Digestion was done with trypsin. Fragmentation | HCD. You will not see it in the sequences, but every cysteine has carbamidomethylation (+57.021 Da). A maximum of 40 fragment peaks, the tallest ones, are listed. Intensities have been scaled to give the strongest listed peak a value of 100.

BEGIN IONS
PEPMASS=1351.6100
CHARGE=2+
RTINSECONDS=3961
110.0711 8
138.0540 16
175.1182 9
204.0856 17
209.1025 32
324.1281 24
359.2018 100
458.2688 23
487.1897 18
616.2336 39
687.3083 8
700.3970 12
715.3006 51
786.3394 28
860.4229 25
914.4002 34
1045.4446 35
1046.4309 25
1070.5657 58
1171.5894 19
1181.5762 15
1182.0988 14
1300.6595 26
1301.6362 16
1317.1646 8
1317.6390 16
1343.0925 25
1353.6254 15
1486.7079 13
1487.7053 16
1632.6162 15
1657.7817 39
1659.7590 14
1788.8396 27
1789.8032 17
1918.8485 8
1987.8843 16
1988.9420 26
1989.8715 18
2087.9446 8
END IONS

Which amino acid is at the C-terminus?
R, arginine.

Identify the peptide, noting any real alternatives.
AHDYEVAQMGNADETPICLEVPSR
Est. probability: 0.99
Alternatives: none close

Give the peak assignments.
175.1182 is y1, 359.2018 is y3, 458.2688 is y4, 700.3970 is y6, 860.4229 is y7, 1070.5657 is y9, 1300.6595 is y11, 1486.7079 is y13, 1657.7817 is y15, 1788.8396 is y16, 1987.8843 is y18, 209.1025 is b2, 324.1281 is b3, 487.1897 is b4, 616.2336 is b5, 715.3006 is b6, 786.3394 is b7, 914.4002 is b8, 1045.4446 is b9, 687.3083 is a6, 1343.0925 is precursor-17^2, 110.0711 is imm H, 1487.7053 is y13 isotope

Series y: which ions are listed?
y1, y3, y4, y6, y7, y9, y11, y13, y15, y16 and y18.